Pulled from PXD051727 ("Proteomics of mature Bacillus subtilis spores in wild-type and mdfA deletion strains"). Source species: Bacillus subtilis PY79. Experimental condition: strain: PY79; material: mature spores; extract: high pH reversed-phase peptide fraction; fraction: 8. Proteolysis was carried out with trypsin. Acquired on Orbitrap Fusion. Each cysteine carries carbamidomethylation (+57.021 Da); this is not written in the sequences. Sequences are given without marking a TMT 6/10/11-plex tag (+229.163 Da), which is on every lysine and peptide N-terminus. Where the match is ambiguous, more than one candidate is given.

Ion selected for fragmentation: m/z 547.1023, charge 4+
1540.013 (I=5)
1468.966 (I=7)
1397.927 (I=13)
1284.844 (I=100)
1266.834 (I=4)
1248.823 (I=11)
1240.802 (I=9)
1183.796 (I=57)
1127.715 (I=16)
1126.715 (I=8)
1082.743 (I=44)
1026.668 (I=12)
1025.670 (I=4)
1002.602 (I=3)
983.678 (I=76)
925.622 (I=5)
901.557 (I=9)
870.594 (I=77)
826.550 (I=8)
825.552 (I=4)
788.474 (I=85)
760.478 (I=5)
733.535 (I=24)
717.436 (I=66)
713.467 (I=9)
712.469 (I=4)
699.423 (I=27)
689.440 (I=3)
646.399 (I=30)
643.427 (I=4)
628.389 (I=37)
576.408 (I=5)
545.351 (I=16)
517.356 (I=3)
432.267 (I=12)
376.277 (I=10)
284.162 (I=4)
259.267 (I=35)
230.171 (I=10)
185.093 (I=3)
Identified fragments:
ion	m/z
y1 +K	376.277
y2 +K	733.535
y3 +H	870.594
y4 +L	983.678
y5 +V	1082.743
y6 +T	1183.796
y7 +T	1284.844
y8 +I	1397.927
y9 +A	1468.966
y10 +A	1540.013
b2 +TT	432.267
b3 +L	545.351
b4 +T	646.399
b5 +A	717.436
b6 +A	788.474
b7 +I	901.557
b8 +T	1002.602
y7-H2O	1266.834
b4-H2O	628.389
b5-H2O	699.423
a3	517.356
a5	689.440
a6	760.478
tag ion	230.171
Hits:
- TTLTAAITTVLHKK (very strong, 99%)
Modified residues: only the fixed ones
Chemical formula: C91[13C]12H180N21[15N]3O26
Precursor mass error: -0.6 ppm
Bonds covered: 12 of 13
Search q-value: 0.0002
Protein: Elongation factor Tu (tuf, P33166)
Species: Bacillus subtilis
Measured neutral mass: 2184.380 Da
Order not fixed by the main ion series: T1-T2